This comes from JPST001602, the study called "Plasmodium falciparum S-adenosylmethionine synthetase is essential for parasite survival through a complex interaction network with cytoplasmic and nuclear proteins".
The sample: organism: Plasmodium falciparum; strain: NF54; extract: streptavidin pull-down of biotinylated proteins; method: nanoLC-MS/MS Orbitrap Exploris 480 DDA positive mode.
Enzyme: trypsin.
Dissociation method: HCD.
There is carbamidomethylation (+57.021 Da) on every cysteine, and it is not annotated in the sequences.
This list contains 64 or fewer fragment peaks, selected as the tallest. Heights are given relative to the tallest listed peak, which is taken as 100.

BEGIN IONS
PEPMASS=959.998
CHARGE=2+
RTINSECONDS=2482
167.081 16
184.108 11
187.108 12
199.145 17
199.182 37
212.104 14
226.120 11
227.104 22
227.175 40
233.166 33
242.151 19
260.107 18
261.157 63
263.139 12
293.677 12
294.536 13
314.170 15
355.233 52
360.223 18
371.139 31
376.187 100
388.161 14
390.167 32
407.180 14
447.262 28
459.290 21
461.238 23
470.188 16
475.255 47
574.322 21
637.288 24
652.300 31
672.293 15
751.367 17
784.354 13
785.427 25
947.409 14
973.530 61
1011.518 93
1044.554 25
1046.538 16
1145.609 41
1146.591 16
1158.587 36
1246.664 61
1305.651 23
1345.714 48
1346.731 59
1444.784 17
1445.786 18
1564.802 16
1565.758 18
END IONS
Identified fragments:
a(2)	199.18
b(2)	227.18
y(2)	261.16
b(3)	355.23
y(3)	360.22
internal-PEY	390.17
y(4)	459.29
internal-PEYYV	652.30
internal-PEYYVV	751.37
y(6)	785.43
y(8)	1011.52
y(9)	1158.59
y(10)	1305.65
Candidate peptides:
#1 LLQMQFFPEYYVVNK (prob. 99%)
Mods: none
Calculated mass: 1917.9699 Da
Matched intensity: 33%
Bonds covered: 9 of 14
Neutral mass: 1917.981 Da
Looks chimeric with: FIDVVVTTAGGIEEDIIK (2+, m/z 960.03): b(3) 376.19, b(4) 475.26, b(5) 574.32, y(10) 1044.55, y(11) 1145.61, y(13) 1345.71, y(14) 1444.78